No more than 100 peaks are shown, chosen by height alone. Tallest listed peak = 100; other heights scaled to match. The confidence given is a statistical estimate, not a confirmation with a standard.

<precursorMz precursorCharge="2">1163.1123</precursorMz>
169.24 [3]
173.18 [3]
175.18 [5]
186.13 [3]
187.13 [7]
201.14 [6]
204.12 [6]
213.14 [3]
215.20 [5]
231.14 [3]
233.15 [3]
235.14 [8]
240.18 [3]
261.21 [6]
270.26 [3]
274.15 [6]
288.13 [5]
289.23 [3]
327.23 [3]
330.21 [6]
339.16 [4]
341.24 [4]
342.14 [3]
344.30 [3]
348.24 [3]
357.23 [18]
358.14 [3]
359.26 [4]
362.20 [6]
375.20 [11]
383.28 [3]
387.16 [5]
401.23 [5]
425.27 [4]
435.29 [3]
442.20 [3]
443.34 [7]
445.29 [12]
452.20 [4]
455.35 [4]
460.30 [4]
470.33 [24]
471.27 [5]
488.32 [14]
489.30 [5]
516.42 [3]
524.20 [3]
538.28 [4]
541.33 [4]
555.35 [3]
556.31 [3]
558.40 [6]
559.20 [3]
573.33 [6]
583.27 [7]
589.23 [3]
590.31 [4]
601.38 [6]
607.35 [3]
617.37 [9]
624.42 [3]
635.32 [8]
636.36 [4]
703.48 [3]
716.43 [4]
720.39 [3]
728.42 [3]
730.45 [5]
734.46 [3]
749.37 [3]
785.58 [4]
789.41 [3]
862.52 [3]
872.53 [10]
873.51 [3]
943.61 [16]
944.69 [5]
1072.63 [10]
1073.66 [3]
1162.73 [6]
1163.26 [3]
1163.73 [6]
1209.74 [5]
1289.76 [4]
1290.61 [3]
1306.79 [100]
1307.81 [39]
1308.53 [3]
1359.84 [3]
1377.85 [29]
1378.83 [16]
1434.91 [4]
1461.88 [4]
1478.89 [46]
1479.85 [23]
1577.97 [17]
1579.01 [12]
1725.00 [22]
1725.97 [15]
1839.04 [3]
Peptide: ISGETIFVTAPHEASGGIIGVNR
Certainty: 99%
Other possibilities: none close
PTMs: none
Calculated monoisotopic mass: 2324.2125 Da
Explained intensity: 66%
Cleavages seen: 18 of 22
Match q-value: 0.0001
Measured neutral mass: 2324.210 Da
Residues the ladder does not order: I1-S2, G3-E4, G17-I18, G20-V21
Assigned peaks: 175.18: y1, 289.23: y2, 445.29: y4, 558.40: y5, 728.42: y7, 785.58: y8, 872.53: y9, 943.61: y10, 1072.63: y11, 1209.74: y12, 1306.79: y13, 1377.85: y14, 1478.89: y15, 1577.97: y16, 1725.00: y17, 201.14: b2, 387.16: b4, 488.32: b5, 601.38: b6, 541.33: y5-NH3, 1289.76: y13-NH3, 1359.84: y14-H2O, 1461.88: y15-NH3, 240.18: b3-H2O, 470.33: b5-H2O, 730.45: b7-H2O, 173.18: a2, 359.26: a4, 460.30: a5, 573.33: a6, 720.39: a7, 489.30: b5 isotope, 559.20: y5 isotope, 873.51: y9 isotope, 944.69: y10 isotope, 1073.66: y11 isotope, 1290.61: y13-NH3 isotope, 1307.81: y13 isotope, 1378.83: y14 isotope, 1479.85: y15 isotope, 1579.01: y16 isotope, 1725.97: y17 isotope

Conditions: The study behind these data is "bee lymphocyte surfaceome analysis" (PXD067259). Organism of origin: Apis mellifera. Sample conditions: material: hemocytes; extract: cell-surface tryptic shaving peptides. Protease: trypsin. The spectra come from Orbitrap Exploris 240, and fragmentation was by HCD. Expect fragment mass errors of up to 0.5 m/z.